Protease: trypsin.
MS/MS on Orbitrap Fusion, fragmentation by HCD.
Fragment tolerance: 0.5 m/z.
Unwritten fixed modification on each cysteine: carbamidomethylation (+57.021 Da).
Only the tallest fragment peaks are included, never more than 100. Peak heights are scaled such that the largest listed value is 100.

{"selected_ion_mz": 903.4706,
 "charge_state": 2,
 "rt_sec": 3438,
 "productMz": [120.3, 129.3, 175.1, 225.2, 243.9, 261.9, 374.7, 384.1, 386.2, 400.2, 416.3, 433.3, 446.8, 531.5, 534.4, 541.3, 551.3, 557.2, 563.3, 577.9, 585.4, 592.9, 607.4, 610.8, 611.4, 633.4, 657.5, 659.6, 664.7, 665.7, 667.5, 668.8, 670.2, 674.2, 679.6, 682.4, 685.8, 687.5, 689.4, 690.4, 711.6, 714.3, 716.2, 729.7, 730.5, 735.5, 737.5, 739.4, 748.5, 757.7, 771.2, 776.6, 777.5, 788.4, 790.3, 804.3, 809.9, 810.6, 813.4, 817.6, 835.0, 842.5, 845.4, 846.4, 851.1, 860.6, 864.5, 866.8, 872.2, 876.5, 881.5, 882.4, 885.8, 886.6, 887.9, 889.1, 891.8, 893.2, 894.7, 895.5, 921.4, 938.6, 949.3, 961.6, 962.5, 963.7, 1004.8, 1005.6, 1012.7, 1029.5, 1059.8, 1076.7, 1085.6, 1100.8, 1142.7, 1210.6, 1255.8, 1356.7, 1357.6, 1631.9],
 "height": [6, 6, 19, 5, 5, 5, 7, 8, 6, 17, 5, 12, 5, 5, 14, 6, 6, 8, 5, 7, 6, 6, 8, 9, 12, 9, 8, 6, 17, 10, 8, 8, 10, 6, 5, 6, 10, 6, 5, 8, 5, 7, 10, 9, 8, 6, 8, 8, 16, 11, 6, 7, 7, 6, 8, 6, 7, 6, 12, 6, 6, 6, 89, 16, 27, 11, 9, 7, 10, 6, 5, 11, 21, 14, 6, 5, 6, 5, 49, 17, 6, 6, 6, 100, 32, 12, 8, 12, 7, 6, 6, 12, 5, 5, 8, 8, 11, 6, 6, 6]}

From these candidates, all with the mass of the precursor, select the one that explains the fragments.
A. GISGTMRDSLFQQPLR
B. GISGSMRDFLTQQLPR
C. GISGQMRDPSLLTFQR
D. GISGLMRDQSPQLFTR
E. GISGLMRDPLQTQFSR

C fits best. Matched b and y ions by option: 5 for A, 5 for B, 15 for C, 5 for D and 4 for E.

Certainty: 99%
Explained peaks: {"y(8)": 961.6, "b(8)": 845.4, "parent-H2O++": 894.7, "y(8) iso1": 962.5, "y(1)": 175.1, "b(8) iso1": 846.4, "y(4)-NH3": 534.4, "y(3)-NH3": 433.3, "y(9)": 1076.7, "b(12)": 1255.8, "y(7)": 864.5, "b(6)-NH3": 557.2, "b(11)": 1142.7, "y(6)": 777.5, "y(11)++": 682.4, "y(4)": 551.3, "b(15)": 1631.9, "b(10)": 1029.5, "b(13)": 1356.7, "b(13) iso1": 1357.6, "imm. F": 120.3}